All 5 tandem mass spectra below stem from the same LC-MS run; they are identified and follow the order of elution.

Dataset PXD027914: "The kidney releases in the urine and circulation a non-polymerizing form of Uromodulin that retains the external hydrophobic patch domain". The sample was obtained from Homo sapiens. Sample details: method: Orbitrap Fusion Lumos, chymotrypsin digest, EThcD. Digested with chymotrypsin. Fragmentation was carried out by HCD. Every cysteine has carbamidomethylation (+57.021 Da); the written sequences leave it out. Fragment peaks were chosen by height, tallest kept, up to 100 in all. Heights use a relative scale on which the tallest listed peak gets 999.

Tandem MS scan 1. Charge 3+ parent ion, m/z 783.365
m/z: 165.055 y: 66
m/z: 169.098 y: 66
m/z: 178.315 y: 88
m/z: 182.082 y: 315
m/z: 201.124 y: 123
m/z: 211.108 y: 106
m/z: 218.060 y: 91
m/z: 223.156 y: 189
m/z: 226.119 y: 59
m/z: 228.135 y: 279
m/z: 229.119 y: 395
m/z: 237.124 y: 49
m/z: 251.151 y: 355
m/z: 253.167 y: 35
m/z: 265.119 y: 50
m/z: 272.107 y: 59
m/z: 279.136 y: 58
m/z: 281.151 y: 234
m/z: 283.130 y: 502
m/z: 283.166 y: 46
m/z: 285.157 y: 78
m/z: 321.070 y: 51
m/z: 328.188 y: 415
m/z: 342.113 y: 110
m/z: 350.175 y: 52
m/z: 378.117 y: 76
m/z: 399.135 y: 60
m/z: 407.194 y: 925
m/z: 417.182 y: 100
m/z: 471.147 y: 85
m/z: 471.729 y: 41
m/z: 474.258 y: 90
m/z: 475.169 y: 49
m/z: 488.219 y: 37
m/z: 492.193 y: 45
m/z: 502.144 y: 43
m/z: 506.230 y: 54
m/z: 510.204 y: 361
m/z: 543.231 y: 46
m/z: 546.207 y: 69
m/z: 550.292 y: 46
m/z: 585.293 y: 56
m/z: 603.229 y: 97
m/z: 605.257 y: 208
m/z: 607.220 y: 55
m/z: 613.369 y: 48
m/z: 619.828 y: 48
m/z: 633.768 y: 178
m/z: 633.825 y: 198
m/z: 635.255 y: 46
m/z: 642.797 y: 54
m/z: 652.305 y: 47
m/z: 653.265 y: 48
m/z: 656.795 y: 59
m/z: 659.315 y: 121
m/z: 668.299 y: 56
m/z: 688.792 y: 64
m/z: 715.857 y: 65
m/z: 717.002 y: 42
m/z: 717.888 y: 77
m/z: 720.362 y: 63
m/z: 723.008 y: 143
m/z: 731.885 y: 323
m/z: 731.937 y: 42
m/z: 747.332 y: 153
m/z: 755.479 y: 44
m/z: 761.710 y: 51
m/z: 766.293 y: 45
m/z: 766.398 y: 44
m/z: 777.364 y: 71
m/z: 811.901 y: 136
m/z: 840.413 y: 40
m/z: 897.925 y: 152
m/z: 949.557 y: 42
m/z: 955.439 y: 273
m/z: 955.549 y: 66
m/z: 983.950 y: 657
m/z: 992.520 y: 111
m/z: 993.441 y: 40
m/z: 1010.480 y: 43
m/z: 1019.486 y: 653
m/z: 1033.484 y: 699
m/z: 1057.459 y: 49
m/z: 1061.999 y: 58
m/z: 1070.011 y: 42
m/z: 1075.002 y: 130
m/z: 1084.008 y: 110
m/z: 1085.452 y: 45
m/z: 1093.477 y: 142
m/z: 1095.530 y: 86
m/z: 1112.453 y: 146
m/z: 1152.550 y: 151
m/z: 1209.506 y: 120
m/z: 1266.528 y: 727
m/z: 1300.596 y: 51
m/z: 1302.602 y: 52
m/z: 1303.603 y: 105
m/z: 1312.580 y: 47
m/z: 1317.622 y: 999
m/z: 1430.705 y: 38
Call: LRPESCPARQAPVCGDDGVTY (confidence 0.90)
Assigned peaks: y1 (182.082), y2 (283.130), b7 (840.413), b11^2+ (633.825), b13^2+ (731.885), b14^2+ (811.901), b16^2+ (897.925), b17^2+ (955.439), b18^2+ (983.950), b19^2+ (1033.484), b20^2+ (1084.008), y2-H2O (265.119), b2-NH3 (253.167), b20-H2O^2+ (1075.002), precursor-H2O^3+ (777.364)

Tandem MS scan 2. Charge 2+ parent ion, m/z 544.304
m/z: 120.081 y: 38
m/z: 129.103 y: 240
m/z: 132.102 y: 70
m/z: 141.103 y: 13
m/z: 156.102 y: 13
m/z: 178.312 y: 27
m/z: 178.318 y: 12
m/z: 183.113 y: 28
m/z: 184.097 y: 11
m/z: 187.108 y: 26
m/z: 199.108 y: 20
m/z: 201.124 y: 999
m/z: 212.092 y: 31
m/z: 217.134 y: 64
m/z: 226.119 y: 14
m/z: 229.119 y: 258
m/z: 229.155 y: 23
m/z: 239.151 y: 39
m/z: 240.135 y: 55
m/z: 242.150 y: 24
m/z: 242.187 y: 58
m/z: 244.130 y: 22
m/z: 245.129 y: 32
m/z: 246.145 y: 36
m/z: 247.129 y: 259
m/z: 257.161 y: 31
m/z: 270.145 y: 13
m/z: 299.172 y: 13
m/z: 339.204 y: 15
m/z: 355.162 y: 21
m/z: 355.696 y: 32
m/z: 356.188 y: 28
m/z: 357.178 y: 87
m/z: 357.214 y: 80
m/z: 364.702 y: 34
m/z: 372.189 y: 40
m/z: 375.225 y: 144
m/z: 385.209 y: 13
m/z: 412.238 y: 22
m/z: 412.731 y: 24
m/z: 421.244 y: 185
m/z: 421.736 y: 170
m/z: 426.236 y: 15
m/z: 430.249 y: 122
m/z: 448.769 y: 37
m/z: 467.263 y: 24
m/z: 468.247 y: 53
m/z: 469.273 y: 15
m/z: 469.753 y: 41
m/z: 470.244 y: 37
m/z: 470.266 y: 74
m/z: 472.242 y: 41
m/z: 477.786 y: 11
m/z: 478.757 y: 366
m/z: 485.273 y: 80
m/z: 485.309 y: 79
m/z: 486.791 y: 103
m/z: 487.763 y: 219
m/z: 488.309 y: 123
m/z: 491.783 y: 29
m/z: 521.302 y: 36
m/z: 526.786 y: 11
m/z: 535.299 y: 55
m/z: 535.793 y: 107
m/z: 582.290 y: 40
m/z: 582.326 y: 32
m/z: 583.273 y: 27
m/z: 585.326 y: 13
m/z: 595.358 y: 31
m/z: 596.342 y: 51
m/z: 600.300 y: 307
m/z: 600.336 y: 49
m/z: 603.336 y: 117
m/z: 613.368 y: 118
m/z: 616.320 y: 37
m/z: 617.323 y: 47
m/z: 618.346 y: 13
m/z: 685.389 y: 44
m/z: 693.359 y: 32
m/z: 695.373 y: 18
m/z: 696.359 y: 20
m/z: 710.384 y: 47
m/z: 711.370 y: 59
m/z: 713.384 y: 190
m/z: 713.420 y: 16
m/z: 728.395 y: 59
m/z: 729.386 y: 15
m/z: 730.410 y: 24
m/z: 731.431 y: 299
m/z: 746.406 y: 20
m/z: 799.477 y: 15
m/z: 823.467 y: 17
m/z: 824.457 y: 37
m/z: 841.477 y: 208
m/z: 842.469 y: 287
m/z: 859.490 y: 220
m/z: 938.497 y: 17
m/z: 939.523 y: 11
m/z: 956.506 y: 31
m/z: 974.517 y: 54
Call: DIQKDLKDL (confidence 0.99)
Assigned peaks: y1 (132.102), y2 (247.129), y3 (375.225), y4 (488.309), y5 (603.336), y6 (731.431), y7 (859.490), y7^2+ (430.249), y8^2+ (486.791), b2 (229.119), b3 (357.178), b4 (485.273), b5 (600.300), b6 (713.384), b7 (841.477), b7^2+ (421.244), b8 (956.506), b8^2+ (478.757), y3-H2O (357.214), y5-H2O (585.326), y6-H2O (713.420), y7-NH3 (842.469), y7-NH3^2+ (421.736), y8-H2O^2+ (477.786), b4-H2O (467.263), b4-NH3 (468.247), b5-H2O (582.290), b5-NH3 (583.273), b6-H2O (695.373), b6-NH3 (696.359), b7-H2O (823.467), b7-NH3 (824.457), b7-H2O^2+ (412.238), b7-NH3^2+ (412.731), b8-H2O (938.497), b8-H2O^2+ (469.753), b8-NH3^2+ (470.244), a2 (201.124), a6 (685.389), precursor-H2O^2+ (535.299), precursor-NH3^2+ (535.793), internal-IQ (242.150), internal-LK (242.187), internal-KD (244.130), internal-QK (257.161), internal-QKD (372.189), internal-DLKD (472.242), internal-KDLK (485.309)

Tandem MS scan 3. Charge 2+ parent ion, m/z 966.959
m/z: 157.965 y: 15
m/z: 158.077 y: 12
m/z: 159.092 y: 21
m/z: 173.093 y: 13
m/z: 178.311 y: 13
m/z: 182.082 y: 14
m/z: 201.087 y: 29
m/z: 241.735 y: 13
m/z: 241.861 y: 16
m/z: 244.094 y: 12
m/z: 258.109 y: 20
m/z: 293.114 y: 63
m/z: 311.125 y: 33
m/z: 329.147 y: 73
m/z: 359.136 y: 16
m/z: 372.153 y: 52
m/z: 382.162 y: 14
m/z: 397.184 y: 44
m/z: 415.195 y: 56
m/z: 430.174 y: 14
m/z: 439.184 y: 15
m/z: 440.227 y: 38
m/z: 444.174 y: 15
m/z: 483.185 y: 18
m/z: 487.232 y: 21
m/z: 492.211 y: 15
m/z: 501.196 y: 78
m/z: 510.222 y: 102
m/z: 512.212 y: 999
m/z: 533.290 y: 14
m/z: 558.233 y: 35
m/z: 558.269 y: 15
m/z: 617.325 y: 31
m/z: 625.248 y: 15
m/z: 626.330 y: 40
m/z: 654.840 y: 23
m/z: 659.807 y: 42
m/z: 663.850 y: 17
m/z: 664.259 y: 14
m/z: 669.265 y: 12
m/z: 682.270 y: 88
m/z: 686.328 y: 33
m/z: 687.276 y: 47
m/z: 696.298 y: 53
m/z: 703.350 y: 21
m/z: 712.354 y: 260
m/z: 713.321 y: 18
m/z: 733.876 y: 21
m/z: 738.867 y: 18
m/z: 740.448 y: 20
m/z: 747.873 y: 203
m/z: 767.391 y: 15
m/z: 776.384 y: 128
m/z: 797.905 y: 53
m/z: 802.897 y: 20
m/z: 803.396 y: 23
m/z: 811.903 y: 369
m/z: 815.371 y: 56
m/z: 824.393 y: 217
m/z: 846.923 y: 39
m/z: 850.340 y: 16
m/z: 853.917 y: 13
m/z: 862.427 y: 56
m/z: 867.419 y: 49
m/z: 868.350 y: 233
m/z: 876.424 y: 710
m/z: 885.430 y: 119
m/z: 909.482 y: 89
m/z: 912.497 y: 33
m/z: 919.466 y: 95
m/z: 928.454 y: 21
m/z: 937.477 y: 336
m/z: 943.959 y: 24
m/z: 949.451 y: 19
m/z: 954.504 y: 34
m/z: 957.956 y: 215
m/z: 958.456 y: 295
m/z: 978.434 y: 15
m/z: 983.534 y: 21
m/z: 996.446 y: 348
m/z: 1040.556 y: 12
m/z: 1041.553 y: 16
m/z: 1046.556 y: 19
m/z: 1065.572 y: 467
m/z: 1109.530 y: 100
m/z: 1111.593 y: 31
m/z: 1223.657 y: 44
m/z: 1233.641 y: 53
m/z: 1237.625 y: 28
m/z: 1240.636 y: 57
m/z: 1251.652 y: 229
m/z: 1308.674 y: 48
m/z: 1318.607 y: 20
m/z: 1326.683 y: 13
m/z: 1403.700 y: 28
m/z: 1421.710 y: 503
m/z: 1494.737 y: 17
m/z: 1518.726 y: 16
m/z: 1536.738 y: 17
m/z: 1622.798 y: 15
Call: [Gln->pyro-Glu]-QERDPSKIKWGDAGAEY (confidence 0.99)
Assigned peaks: y1 (182.082), y2 (311.125), y3 (382.162), y4 (439.184), y5 (510.222), y6 (625.248), y7 (682.270), y8 (868.350), y9 (996.446), y10 (1109.530), y11 (1237.625), y13 (1421.710), y14 (1536.738), y15^2+ (846.923), b3 (397.184), b4 (512.212), b6 (696.298), b7 (824.393), b8 (937.477), b9 (1065.572), b9^2+ (533.290), b10 (1251.652), b10^2+ (626.330), b11 (1308.674), b11^2+ (654.840), b12^2+ (712.354), b13 (1494.737), b13^2+ (747.873), b14^2+ (776.384), b15 (1622.798), b15^2+ (811.903), b16^2+ (876.424), y2-H2O (293.114), y5-H2O (492.211), y7-H2O (664.259), y8-H2O (850.340), y9-H2O (978.434), y13-H2O (1403.700), y14-H2O (1518.726), b8-H2O (919.466), b10-H2O (1233.641), b10-H2O^2+ (617.325), b12-H2O^2+ (703.350), b13-H2O^2+ (738.867), b15-H2O^2+ (802.897), b15-NH3^2+ (803.396), b16-H2O^2+ (867.419), a8 (909.482), a10 (1223.657), precursor-H2O^2+ (957.956), precursor-NH3^2+ (958.456), internal-AE-CO (173.093), internal-AE (201.087), internal-GDA (244.094), internal-GAE (258.109), internal-AGAE (329.147), internal-WGD (359.136), internal-WGDA (430.174), internal-KWGD (487.232), internal-PSKIKW (740.448), immonium W (159.092)

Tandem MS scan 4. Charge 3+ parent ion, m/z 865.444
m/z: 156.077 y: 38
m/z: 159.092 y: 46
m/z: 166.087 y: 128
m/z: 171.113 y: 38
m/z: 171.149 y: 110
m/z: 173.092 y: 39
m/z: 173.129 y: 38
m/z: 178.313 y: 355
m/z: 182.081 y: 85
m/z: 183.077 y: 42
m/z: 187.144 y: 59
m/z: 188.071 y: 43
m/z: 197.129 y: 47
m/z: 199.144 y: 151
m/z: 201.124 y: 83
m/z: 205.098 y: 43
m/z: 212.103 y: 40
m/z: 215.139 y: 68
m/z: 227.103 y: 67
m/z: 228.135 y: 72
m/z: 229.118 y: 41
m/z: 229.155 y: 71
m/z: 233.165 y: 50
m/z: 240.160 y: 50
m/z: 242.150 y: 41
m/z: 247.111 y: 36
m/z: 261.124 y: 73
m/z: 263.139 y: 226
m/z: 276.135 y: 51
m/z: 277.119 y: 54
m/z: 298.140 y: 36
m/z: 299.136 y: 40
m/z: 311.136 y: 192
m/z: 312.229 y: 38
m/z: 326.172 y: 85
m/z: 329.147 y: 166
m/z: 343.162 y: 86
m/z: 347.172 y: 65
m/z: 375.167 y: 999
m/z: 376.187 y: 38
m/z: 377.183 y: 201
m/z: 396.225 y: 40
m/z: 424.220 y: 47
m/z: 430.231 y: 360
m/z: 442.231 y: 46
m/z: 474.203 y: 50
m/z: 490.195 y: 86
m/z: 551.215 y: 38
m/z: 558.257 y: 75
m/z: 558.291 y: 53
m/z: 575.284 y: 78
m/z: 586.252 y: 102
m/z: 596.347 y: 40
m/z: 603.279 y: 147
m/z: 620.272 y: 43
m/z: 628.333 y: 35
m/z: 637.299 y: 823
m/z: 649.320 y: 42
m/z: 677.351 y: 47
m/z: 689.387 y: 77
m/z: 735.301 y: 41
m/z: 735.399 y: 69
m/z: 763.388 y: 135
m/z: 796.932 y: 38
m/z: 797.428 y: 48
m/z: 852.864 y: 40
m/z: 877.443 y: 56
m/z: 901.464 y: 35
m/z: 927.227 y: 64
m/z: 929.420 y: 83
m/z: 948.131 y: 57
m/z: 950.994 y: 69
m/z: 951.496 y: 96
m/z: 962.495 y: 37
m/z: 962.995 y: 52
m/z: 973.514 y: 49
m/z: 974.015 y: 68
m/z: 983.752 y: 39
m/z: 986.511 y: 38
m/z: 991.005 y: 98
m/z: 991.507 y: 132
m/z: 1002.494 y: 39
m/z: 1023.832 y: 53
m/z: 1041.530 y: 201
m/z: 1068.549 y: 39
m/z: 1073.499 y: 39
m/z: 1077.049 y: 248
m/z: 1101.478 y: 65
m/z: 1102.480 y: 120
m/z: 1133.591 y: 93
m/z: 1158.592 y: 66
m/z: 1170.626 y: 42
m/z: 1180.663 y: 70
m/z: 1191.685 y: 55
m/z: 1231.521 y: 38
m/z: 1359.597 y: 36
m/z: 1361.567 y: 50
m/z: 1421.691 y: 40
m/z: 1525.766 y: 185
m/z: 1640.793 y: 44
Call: EAQIATGGIIDPEESHRLPVEVAY (confidence 0.90)
Assigned peaks: y1 (182.081), y6 (677.351), y10 (1170.626), y13 (1525.766), y13^2+ (763.388), y14 (1640.793), y15^2+ (877.443), y17^2+ (962.495), y18^2+ (991.005), y19^2+ (1041.530), y20^2+ (1077.049), y21^2+ (1133.591), b3 (329.147), b4 (442.231), b2-H2O (183.077), b3-H2O (311.136), b4-H2O (424.220), a2 (173.092), y17^2+ iso1 (962.995), y18^2+ iso1 (991.507)

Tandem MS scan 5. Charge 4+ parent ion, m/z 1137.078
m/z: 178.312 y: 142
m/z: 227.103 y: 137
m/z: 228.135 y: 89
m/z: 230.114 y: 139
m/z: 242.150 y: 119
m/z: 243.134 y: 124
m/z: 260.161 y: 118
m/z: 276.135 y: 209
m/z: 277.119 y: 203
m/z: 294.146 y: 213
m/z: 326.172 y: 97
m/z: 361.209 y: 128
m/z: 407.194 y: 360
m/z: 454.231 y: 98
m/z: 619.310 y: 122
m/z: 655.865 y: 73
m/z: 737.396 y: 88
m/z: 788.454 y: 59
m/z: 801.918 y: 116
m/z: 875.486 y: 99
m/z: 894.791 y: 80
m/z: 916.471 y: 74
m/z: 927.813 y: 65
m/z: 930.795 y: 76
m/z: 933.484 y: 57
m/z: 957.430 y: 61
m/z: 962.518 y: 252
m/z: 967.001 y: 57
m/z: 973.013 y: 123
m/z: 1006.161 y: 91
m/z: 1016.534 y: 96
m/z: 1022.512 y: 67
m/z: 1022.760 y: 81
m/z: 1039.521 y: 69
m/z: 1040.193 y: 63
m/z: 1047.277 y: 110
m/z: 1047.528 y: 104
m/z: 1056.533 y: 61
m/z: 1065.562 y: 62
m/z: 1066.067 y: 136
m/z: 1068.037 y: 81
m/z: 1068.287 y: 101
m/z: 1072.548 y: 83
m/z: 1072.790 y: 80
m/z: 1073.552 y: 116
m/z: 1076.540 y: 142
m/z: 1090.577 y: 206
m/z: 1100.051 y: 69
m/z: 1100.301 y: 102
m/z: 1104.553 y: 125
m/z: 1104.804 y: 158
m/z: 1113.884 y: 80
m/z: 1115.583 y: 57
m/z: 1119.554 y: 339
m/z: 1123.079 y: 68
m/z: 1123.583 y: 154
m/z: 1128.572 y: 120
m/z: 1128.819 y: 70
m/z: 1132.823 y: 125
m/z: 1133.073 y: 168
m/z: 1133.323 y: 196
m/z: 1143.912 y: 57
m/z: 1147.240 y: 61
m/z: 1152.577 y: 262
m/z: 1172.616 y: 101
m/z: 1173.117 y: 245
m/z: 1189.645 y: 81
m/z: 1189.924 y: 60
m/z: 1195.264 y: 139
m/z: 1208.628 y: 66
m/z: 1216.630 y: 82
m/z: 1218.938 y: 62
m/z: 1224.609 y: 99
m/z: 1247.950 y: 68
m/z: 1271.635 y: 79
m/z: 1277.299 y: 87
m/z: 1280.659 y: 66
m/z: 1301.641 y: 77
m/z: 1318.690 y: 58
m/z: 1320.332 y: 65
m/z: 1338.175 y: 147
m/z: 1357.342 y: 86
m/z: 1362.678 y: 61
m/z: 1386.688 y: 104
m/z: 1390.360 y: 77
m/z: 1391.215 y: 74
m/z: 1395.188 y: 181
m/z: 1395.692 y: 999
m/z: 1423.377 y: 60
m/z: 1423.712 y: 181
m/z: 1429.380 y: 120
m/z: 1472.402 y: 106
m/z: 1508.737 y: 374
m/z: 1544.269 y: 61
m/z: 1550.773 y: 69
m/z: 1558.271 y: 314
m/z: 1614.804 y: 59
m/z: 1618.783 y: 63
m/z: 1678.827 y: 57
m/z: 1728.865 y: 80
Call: IAKNRKDIENQYETQITQIEHEVSSSGQEVQSSAKEVTQL (confidence 0.90)
Assigned peaks: y2 (260.161), y3 (361.209), y7 (788.454), y8 (875.486), y9 (962.518), y10 (1090.577), y11 (1189.645), y12 (1318.690), b11^2+ (655.865), b12^2+ (737.396), b13^2+ (801.918), b15^2+ (916.471), b16^2+ (973.013), b20^2+ (1208.628), b22^3+ (894.791), b23^2+ (1391.215), b23^3+ (927.813), b28^3+ (1076.540), b29^2+ (1678.827), b29^3+ (1119.554), b30^3+ (1152.577), b31^3+ (1195.264), b36^3+ (1362.678), b37^3+ (1395.692), b38^3+ (1429.380), y2-H2O (242.150), y2-NH3 (243.134), y10-NH3 (1073.552), y11-NH3 (1172.616), precursor-NH3^4+ (1132.823), precursor-NH3^4+ iso1 (1133.073), precursor-NH3^4+ iso2 (1133.323)